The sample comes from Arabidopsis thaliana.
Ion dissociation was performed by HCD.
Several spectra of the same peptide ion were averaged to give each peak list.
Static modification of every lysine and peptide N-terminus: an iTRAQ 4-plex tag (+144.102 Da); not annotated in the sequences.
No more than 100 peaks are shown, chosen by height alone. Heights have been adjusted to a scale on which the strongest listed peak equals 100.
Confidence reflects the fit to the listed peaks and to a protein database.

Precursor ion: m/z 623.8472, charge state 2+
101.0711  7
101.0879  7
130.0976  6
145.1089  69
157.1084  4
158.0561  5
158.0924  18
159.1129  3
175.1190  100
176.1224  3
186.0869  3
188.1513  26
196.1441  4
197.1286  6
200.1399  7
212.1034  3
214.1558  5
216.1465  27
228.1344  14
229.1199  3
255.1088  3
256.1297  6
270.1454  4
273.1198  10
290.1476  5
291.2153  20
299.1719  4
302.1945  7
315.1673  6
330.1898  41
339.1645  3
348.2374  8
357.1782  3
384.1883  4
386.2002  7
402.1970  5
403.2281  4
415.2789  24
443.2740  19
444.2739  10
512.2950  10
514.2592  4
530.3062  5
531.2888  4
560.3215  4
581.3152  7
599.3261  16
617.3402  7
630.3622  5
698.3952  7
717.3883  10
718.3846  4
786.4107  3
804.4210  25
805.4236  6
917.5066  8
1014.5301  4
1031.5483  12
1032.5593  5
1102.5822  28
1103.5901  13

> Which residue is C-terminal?
Arginine, i.e. R.

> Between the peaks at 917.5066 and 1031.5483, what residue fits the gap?
The interval measures 114.0417 and matches asparagine (N), residue mass 114.0429.

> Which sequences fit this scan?
ANLSSVQIDR (confidence 0.99)

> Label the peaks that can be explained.
175.1190 -> y1; 290.1476 -> y2; 403.2281 -> y3; 531.2888 -> y4; 630.3622 -> y5; 717.3883 -> y6; 804.4210 -> y7; 917.5066 -> y8; 1031.5483 -> y9; 216.1465 -> b1; 330.1898 -> b2; 443.2740 -> b3; 530.3062 -> b4; 617.3402 -> b5; 157.1084 -> y1-H2O; 158.0924 -> y1-NH3; 273.1198 -> y2-NH3; 386.2002 -> y3-NH3; 514.2592 -> y4-NH3; 786.4107 -> y7-H2O; 1014.5301 -> y9-NH3; 512.2950 -> b4-H2O; 599.3261 -> b5-H2O; 698.3952 -> b6-H2O; 188.1513 -> a1; 302.1945 -> a2; 415.2789 -> a3; 200.1399 -> NL-CO internal; 228.1344 -> NL internal; 229.1199 -> ID internal; 315.1673 -> NLS internal; 357.1782 -> QID internal; 402.1970 -> NLSS internal; 101.0711 -> immonium Q; 145.1089 -> intact tag; 176.1224 -> y1 M+1; 444.2739 -> b3 M+1; 718.3846 -> y6 M+1; 805.4236 -> y7 M+1; 1032.5593 -> y9 M+1

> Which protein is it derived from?
Magnesium-chelatase subunit ChlI-1, chloroplastic (CHLI1, P16127), residues 335 to 344.

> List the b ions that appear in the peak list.
b1, b2, b3, b4 and b5.

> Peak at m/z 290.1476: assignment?
m/z 290.1476: y2, the last 2 residues (DR), charge 1+.